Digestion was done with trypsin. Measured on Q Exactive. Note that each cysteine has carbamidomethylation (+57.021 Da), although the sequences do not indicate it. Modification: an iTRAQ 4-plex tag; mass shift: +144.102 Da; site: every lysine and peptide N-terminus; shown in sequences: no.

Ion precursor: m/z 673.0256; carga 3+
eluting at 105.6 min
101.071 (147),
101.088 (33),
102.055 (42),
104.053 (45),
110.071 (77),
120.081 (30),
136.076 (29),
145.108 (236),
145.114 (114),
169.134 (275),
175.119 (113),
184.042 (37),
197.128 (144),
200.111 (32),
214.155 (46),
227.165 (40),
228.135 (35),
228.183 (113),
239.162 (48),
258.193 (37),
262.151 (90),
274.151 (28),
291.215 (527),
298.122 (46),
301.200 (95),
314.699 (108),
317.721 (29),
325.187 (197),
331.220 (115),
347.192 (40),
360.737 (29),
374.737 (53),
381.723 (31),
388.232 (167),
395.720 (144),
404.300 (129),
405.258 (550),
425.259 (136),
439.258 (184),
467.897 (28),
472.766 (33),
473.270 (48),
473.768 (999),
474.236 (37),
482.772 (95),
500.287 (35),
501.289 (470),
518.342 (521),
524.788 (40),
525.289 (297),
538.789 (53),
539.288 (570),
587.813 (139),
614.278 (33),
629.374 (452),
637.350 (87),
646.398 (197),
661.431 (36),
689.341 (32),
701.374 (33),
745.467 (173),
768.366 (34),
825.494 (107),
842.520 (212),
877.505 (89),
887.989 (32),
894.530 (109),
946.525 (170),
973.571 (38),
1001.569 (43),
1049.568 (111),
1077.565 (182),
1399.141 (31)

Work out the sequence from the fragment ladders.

Precursor: m/z 673.0256; charge: 3+; neutral mass: 2016.055 Da.

With water plus a proton (19.018) as the starting point, the y ladder from the C-terminus reads:
y1 291.215: +272.197 = K(+144.10)
y2 405.258: +114.043 = N
y3 518.342: +113.084 = L/I
y4 646.398: +128.056 = Q
y5 745.467: +99.069 = V
y6 842.520: +97.053 = P
y7 973.571: +131.051 = M
From the last y ion up to MH+: 1043.49 = a gap that this step does not resolve

b series (read from the N-terminus; start 1.007, a proton):
b1 258.193: +257.186 = L/I with the terminal +144.10
b3 661.431: +403.238 = tentatively K(+144.10) + M, order unknown
b5 877.505: +216.074 = tentatively D + T, or E + S, order unknown

Joining the ladders at b 877.505 and y 973.571: 166.99 = S(+79.97)

Combined: L[403.238 Da][216.074 Da]S[+79.9663]MPVQLNK. These steps give only the mass of each gap. L = Leu or Ile.

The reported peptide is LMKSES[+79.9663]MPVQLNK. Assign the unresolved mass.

403.238 = MK[+144.1021] (calculated 403.238)
216.074 = SE (calculated 216.075)
Total: 2016.051 Da calculated, 2016.055 Da from the precursor.

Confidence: 0.99
Assigned peaks:
291.215: y1
405.258: y2
518.342: y3
646.398: y4
745.467: y5
842.520: y6
973.571: y7
258.193: b1
661.431: b3
331.220: b3^2
374.737: b4^2
877.505: b5
439.258: b5^2
388.232: y2-NH3
629.374: y4-NH3
825.494: y6-NH3
946.525: b6-H3PO4
473.768: b6-H3PO4^2
1077.565: b7-H3PO4
539.288: b7-H3PO4^2
587.813: b8-H3PO4^2
637.350: b9-H3PO4^2
701.374: b10-H3PO4^2
169.134: int PV-CO
197.128: int PV
228.135: int VQ
325.187: int PVQ
101.071: immonium Q
102.055: immonium E
104.053: immonium M
145.108: intact tag